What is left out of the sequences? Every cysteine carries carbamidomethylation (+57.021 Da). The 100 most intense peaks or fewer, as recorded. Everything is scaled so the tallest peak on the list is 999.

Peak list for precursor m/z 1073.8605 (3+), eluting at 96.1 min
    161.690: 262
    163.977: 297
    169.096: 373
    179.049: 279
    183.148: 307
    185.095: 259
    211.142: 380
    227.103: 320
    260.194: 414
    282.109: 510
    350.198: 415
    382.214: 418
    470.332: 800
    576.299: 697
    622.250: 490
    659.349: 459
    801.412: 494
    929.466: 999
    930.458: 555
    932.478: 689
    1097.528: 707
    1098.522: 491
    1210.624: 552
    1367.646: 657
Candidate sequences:
1) DRPWFVQPAIATDGEGLTEGFGWLSDNIK (good, 90%)
Elemental formula: C147H215N37O45 | Calculated monoisotopic mass: 3218.5673 Da | Error: -2.4 ppm | Explained intensity: 44% | Protein's organism: Madurella mycetomatis | Precursor neutral mass: 3218.560 Da | Order not shown by the fragments: D1-P3, W4-V6, A9-I10, A11-F21, G22-L24, S25-N27, I28-K29
Labelled peaks: b7 = 929.466, y21++ = 1097.528, y5 = 576.299, y8 = 932.478, b10 = 1210.624, b6 = 801.412, y2 = 260.194, PA internal = 169.096, b3++ = 185.095

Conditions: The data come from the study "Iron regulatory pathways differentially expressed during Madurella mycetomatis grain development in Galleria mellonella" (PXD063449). The sample analysed here came from Madurella mycetomatis. The sample: strain: MM55; material: mycelia; treatment: iron limitation; time: 7 days; medium: iron-deplete yeast nitrogen base with glucose and glutamine, pH 6.5; extract: SDS lysate, FASP tryptic digest. Proteins were subjected to digestion with trypsin. Fragmentation: HCD; instrument: Q Exactive.